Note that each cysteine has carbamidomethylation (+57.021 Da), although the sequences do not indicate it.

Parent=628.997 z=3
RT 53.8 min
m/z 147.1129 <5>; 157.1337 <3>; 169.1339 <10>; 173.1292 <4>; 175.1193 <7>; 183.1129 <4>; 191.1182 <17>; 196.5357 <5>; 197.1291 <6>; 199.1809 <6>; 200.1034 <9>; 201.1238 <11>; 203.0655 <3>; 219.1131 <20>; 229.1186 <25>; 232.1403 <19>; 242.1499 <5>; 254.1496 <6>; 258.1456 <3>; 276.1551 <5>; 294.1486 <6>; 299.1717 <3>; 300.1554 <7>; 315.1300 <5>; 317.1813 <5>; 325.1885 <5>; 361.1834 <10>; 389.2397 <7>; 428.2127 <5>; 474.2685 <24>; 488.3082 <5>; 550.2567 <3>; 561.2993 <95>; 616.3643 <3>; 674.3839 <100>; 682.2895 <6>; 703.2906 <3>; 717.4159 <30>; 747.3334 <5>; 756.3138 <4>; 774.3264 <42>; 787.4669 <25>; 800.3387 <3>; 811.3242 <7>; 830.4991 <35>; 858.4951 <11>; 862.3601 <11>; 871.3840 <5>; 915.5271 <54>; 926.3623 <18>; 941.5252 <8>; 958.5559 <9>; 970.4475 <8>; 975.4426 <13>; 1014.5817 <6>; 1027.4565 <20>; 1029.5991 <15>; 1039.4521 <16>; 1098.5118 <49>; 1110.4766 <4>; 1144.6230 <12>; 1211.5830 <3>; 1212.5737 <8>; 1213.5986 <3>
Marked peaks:
  175.1193 y1+ +R
  232.1403 y2+ +G
  361.1834 y3+ +E
  474.2685 y4+ +L
  561.2993 y5+ +S
  674.3839 y6+ +I
  787.4669 y7+ +I
  858.4951 y8+ +A
  915.5271 y9+ +G
  203.0655 b2+ +SD
  703.2906 b6+
  774.3264 b7+ +A
  871.3840 b8+ +P
  970.4475 b9+ +V
  1098.5118 b11+ +GA
  1211.5830 b12+ +I
  756.3138 b7-H2O+
  169.1339 PV-CO internal
  173.1292 IS-CO internal
  183.1129 IS-H2O internal
  197.1291 PV internal
  201.1238 IS internal
  242.1499 GAI internal
  254.1496 PVG internal
  258.1456 EK internal
  315.1300 QDA internal
  325.1885 APVG internal
Call: SDEKQDAPVGAIISLEGR
P(correct): 99%
Competing matches: -
PTMs: none | Formula: C79H133N23O30 | Calculated monoisotopic mass: 1883.9589 Da | Explained intensity: 59% | Backbone bonds with an ion: 13 of 17 | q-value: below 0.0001 | Protein: RNA helicase (SMACR_06726, A0A8S8ZT59) | Position in protein: 202-219 | Taxon: Sordaria macrospora | Precursor neutral mass: 1883.969 Da | Order not shown by the fragments: S1-D2, E3-D6
Likely also present: LDAQLTQVLEK [z=2] - y1+ 147.1129, b2+ 229.1186, y2+ 276.1551, b3+ 300.1554, y3+ 389.2397, b4+ 428.2127, y4+ 488.3082, y5+ 616.3643, y6+ 717.4159, y7+ 830.4991, y8+ 958.5559, y9+ 1029.5991, y10+ 1144.6230

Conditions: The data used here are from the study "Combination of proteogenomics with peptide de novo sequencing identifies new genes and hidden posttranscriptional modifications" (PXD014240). Origin (species): Sordaria macrospora. Sample conditions: strain: R19027 (wild type); genotype: wild type; genome: PRJNA391581; material: mycelium; time: 7 days; medium: BMM liquid medium; method: trypsin digestion, pH 8. The proteins underwent trypsin digestion.